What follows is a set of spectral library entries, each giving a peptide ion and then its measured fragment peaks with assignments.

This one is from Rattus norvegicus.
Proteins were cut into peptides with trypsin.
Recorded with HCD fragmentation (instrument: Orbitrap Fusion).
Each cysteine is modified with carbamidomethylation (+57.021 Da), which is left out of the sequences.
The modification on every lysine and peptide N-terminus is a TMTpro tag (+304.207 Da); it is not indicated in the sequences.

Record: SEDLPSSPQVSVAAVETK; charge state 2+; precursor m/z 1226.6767
mz:636.317 int:100 b3+
mz:749.401 int:43 b4+
mz:552.368 int:24 y2+
mz:451.320 int:20 y1+
mz:681.411 int:19 y3+
mz:226.119 int:14 internal-PQ
mz:922.554 int:12 y6+
mz:1020.518 int:11 b7+
mz:780.480 int:11 y4+
mz:392.247 int:10 b1+
mz:851.517 int:9 y5+
mz:230.171 int:9
mz:521.290 int:9 b2+
mz:1002.507 int:9 b7-H2O+
mz:325.187 int:8 internal-PQV
mz:721.407 int:7 a4+
mz:1108.655 int:6 y8+
mz:305.215 int:6 intact tag
mz:394.209 int:6
mz:663.401 int:6 y3-H2O+
mz:933.487 int:6 b6+
mz:1245.628 int:4 b9+
mz:635.315 int:4
mz:233.180 int:4
mz:1432.832 int:3 y11+
mz:596.305 int:3 internal-PSSPQV
mz:846.454 int:3 b5+
mz:992.523 int:3 a7+
mz:388.288 int:3
mz:618.306 int:3 b3-H2O+
mz:1344.698 int:3 b10+
mz:254.114 int:3
mz:731.389 int:3 b4-H2O+
mz:138.055 int:3
mz:497.236 int:3 internal-PSSPQ
mz:412.220 int:3 internal-SPQV
mz:984.496 int:2
mz:1207.720 int:2 y9+
mz:568.309 int:2
mz:364.252 int:2 a1+
mz:204.087 int:2
mz:748.398 int:2
mz:915.475 int:2 b6-H2O+
mz:1703.948 int:2 y14+
mz:564.332 int:2
mz:1021.623 int:2 y7+
mz:236.103 int:2
mz:493.296 int:2 a2+
mz:538.317 int:2
mz:232.177 int:2
mz:410.240 int:2
mz:297.193 int:2
mz:308.161 int:2
mz:904.544 int:1 y6-H2O+
mz:974.511 int:1
mz:653.363 int:1
mz:493.279 int:1
mz:1090.644 int:1 y8-H2O+
mz:552.345 int:1
mz:578.293 int:1
mz:905.491 int:1 a6+
mz:1414.814 int:1 y11-H2O+
mz:764.395 int:1
mz:481.241 int:1
Confidence: 99%

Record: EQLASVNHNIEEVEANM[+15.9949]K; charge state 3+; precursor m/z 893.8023
mz:451.320 int:100 y1+
mz:305.215 int:45 intact tag
mz:230.171 int:45
mz:288.203 int:42
mz:1046.578 int:39 b7+
mz:204.135 int:38
mz:517.368 int:37
mz:136.076 int:37
mz:120.081 int:34
mz:722.345 int:33
mz:833.469 int:31 b5+
mz:562.316 int:30 b2+
mz:141.102 int:29
mz:418.299 int:28
mz:323.225 int:27
mz:434.257 int:27 b1+
mz:252.109 int:26
mz:649.345 int:26 b9++
mz:169.098 int:26
mz:675.400 int:25 b3+
mz:815.460 int:25 b5-H2O+
mz:317.218 int:25
mz:584.307 int:25
mz:241.082 int:24
mz:175.119 int:24
mz:746.437 int:24 b4+
mz:616.435 int:24
mz:914.527 int:23 b6-H2O+
mz:534.358 int:20 y2-CH4SO+
mz:233.181 int:19
mz:1342.630 int:18
mz:719.437 int:18 y4-CH4SO+
mz:156.077 int:17
mz:404.283 int:17
mz:527.766 int:17
mz:1555.782 int:16
mz:259.093 int:16
mz:1470.688 int:16
mz:1341.630 int:16
mz:848.482 int:15 y5-CH4SO+
mz:1469.687 int:15
mz:668.353 int:15
mz:388.288 int:14
mz:159.113 int:14
mz:1141.546 int:14
mz:199.072 int:14
mz:683.377 int:13
mz:228.135 int:13
mz:1582.772 int:13
mz:186.124 int:13
mz:248.194 int:13
mz:1205.639 int:12 y8-CH4SO+
mz:1113.557 int:12
mz:640.834 int:12 b9-NH3++
mz:243.134 int:12
mz:648.401 int:12 y3-CH4SO+
mz:372.177 int:12 internal-IEE
mz:428.252 int:11
mz:456.747 int:11 y5++
mz:1313.629 int:11
mz:277.220 int:11
mz:578.327 int:11
mz:885.445 int:11
mz:283.140 int:11
Confidence: 99%

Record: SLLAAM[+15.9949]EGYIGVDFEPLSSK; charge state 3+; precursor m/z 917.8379
mz:515.299 int:100
mz:582.833 int:51
mz:501.301 int:47
mz:835.522 int:43 y5+
mz:689.453 int:39 b4+
mz:625.385 int:35 y3+
mz:618.415 int:31 b3+
mz:538.352 int:28 y2+
mz:596.831 int:27
mz:451.320 int:23 y1+
mz:505.331 int:21 b2+
mz:760.490 int:19 b5+
mz:472.791 int:19
mz:573.828 int:15
mz:392.247 int:14 b1+
mz:183.150 int:14
mz:486.788 int:12
mz:682.384 int:12
mz:777.517 int:12
mz:518.312 int:12
mz:681.883 int:10
mz:305.215 int:9 intact tag
mz:235.108 int:9
mz:738.468 int:8 y4+
mz:1029.590 int:7 b8-CH4SO+
mz:211.145 int:7
mz:230.171 int:7
mz:136.076 int:7 imm(Y)
mz:120.081 int:6 imm(F)
mz:653.373 int:6
mz:506.294 int:6
mz:388.151 int:5
mz:341.146 int:5
mz:476.214 int:5
mz:946.553 int:5 y6-H2O+
mz:724.719 int:4
mz:639.375 int:4
mz:724.758 int:4
mz:388.288 int:4
mz:514.798 int:4
mz:332.125 int:4
mz:155.082 int:4
mz:385.209 int:4 internal-IGVD
mz:477.337 int:4 a2+
mz:253.082 int:4
mz:233.180 int:4
mz:302.099 int:4
mz:430.780 int:4
mz:547.251 int:4
mz:256.130 int:3
mz:263.103 int:3
mz:418.264 int:3 y5++
mz:504.209 int:3
mz:759.493 int:3
mz:345.229 int:3
mz:1192.653 int:3 b9-CH4SO+
mz:582.808 int:3
mz:500.799 int:3
mz:587.826 int:3
mz:284.125 int:3
mz:223.072 int:3
mz:199.108 int:3
mz:445.209 int:3
mz:1226.656 int:3 y8+
Confidence: 90%